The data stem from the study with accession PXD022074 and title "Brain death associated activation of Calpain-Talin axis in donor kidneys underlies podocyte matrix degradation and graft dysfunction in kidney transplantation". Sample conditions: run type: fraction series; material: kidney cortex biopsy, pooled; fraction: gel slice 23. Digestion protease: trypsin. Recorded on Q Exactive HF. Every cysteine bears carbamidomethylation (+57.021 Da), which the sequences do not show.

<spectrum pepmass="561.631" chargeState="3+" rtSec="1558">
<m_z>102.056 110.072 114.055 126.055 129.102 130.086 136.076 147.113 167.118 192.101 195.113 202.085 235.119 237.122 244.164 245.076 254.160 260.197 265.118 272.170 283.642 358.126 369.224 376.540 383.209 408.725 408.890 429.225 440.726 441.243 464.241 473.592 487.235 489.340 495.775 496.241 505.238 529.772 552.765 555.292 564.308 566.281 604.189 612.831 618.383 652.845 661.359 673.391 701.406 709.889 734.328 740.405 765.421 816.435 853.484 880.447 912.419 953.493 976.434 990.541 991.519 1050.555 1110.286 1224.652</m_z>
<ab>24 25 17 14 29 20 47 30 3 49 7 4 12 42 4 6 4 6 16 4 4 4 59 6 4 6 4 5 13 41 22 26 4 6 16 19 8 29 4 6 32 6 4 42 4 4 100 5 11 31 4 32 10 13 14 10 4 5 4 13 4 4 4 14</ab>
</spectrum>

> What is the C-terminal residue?
Proline, i.e. P.

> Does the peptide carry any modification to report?
Nope.

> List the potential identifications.
YTPPPHHIGKGEPRP, near certain

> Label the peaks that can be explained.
{"y2 +RP": 272.170, "y3 +P": 369.224, "y5 +GE": 555.292, "y7 +GK": 740.405, "y8 +I": 853.484, "y9 +H": 990.541, "y9++": 495.775, "y10++ +H": 564.308, "y11 +P": 1224.652, "y11++": 612.831, "y12++ +P": 661.359, "y12+++": 441.243, "y13++ +P": 709.889, "y13+++": 473.592, "b2 +YT": 265.118, "y2-H2O": 254.160, "y12-NH3++": 652.845, "a2": 237.122, "int. PP-CO": 167.118, "int. PP": 195.113, "int. PH": 235.119, "int. PPPH": 429.225, "int. PPPHH": 566.281, "imm E": 102.056, "imm H": 110.072, "imm Y": 136.076}